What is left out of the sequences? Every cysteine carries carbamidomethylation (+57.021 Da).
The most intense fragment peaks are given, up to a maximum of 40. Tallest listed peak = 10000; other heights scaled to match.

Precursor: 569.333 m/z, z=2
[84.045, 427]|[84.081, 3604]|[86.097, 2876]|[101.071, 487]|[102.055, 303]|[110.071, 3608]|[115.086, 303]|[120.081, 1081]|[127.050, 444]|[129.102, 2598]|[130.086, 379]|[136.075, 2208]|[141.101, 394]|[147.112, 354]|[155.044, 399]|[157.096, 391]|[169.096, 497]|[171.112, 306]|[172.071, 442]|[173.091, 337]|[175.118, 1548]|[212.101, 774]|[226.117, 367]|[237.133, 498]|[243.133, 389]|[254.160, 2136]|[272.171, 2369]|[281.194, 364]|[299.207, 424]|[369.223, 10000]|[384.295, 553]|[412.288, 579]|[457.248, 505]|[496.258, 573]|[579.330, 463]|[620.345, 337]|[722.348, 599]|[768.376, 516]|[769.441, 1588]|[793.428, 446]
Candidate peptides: {"KGLIELDPRP": "probable"}
Modified residues: none
Backbone bonds with an ion: 4 of 9
Protein: Transcriptional regulatory protein LiaR (liaR, A0A0K2G7I0)
Precursor neutral mass: 1136.651 Da
Stretches of unproven order: K1-L3, E5-D7, R9-P10
Fragment assignments:
369.223 → y3
84.081 → imm K-NH3
86.097 → imm L/I
272.171 → y2
254.160 → y2-H2O
769.441 → b7
412.288 → b4
384.295 → a4
169.096 → b2-NH3
84.045 → imm E-H2O
299.207 → b3
243.133 → internal IE
281.194 → b3-H2O
171.112 → internal GL
102.055 → imm E

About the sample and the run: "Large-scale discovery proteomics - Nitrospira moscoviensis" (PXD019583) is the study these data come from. The sample under study is from Nitrospira moscoviensis. Sample details: run type: fraction series; strain: M-1; genome: NZ_CP011801.1; material: cells; medium: NOB mineral salts medium with nitrite; setting: membrane bioreactor, steady state; extract: soluble protein fraction, high pH reversed-phase fractionated; fraction: high pH fraction 4. Digested with trypsin. The spectra were recorded on Q Exactive.